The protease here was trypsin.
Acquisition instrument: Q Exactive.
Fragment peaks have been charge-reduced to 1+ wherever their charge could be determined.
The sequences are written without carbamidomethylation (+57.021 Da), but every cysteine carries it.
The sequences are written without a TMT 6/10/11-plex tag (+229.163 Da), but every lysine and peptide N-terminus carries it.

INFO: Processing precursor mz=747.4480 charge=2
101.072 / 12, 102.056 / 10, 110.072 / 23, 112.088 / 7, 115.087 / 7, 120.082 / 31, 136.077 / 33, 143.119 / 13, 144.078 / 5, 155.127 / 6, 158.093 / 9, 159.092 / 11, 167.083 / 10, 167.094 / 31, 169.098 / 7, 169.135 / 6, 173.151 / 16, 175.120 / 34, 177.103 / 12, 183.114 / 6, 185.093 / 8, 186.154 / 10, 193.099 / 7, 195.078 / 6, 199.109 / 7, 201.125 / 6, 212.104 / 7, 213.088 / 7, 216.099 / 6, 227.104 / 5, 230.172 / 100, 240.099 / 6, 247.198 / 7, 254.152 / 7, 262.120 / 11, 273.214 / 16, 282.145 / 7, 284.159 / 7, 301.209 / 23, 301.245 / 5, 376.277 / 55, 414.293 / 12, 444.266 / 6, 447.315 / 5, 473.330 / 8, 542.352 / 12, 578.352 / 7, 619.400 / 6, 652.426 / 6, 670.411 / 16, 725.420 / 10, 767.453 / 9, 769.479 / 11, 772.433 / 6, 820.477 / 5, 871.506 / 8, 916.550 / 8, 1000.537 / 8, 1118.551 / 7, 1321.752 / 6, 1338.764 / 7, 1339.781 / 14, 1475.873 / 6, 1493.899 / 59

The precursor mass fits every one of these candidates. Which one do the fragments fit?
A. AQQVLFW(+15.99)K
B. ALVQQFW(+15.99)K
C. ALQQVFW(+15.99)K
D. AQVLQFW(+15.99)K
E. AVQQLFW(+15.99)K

C fits best.

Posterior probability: 0.90
Marked peaks: 101.072: Q immonium, 120.082: F immonium, 159.092: W immonium, 230.172: whole tag, 273.214: a1, 301.209: b1, 376.277: y1, 414.293: b2, 542.352: b3, 578.352: y2, 670.411: b4, 725.420: y3, 769.479: b5, 916.550: b6, 1493.899: parent